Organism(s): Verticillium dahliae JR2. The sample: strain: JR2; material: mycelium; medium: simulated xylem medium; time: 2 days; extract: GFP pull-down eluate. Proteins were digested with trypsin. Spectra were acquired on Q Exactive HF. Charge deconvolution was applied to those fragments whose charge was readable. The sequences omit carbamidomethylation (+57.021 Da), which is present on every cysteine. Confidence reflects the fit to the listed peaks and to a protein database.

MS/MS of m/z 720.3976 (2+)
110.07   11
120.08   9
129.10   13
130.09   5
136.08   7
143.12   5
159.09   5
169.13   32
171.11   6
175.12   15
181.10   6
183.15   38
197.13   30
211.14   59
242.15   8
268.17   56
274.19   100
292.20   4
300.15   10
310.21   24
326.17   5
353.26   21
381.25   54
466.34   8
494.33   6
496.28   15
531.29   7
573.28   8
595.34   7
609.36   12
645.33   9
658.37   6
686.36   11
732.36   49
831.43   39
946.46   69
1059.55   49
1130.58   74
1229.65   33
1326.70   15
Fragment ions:
ion	m/z
y1+	175.12
y2+	274.19
y5+	531.29
y6+	645.33
y7+	732.36
y8+	831.43
y9+	946.46
y10+	1059.55
y11+	1130.58
y12+	1229.65
y13+	1326.70
b2+	211.14
b3+	310.21
b4+	381.25
b5+	494.33
b6+	609.36
b3-H2O+	292.20
a2+	183.15
a4+	353.26
a5+	466.34
internal-VA-CO	143.12
internal-PV-CO	169.13
internal-VA	171.11
internal-PV	197.13
internal-PVA	268.17
internal-ALD	300.15
internal-PVALD	496.28
internal-PVALDV	595.34
Top hit: LPVALDVSNAADVR
Certainty: confident
Next best: none close
Precursor error: +1.8 ppm
Bonds covered: 11 of 13
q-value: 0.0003
Specificity: one end was not made by the enzyme